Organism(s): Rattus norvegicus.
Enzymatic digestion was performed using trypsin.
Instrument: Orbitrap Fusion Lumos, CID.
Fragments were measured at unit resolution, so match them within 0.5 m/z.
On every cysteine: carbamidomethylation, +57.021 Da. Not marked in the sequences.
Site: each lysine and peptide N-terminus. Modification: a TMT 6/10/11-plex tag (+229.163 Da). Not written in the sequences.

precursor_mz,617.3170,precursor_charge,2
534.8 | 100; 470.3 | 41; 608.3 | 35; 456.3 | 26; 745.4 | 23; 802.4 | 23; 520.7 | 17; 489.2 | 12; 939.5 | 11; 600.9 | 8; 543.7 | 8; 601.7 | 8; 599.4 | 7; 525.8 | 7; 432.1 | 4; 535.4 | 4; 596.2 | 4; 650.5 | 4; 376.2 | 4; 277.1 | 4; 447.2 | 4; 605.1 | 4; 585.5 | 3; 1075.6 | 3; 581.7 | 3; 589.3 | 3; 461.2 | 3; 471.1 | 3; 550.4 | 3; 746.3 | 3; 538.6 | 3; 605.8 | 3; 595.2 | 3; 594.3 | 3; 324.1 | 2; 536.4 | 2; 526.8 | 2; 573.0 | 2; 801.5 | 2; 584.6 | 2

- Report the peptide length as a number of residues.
  9 residues.

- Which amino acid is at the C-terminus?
  F (phenylalanine).

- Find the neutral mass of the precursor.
  The expression (m/z − 1.00728) × 2 evaluates to 1232.619 Da.

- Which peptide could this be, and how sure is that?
  * LISSDGHEF: 99%

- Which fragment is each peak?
    277.1 y2-H2O
  432.1 y3
  456.3 b2
  470.3 b7++
  489.2 y4
  534.8 b8++
  608.3 prec-H2O++
  745.4 b5
  746.3 b5 13C
  802.4 b6
  939.5 b7

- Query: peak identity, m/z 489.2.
  The signal at m/z 489.2 corresponds to y4, namely the last 4 residues (GHEF), charge 1+.

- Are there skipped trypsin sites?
  No, none.

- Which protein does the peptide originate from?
  Elongin-C (Eloc, P83941), residues 21 to 29; the same sequence is also encoded elsewhere (other genes: 7).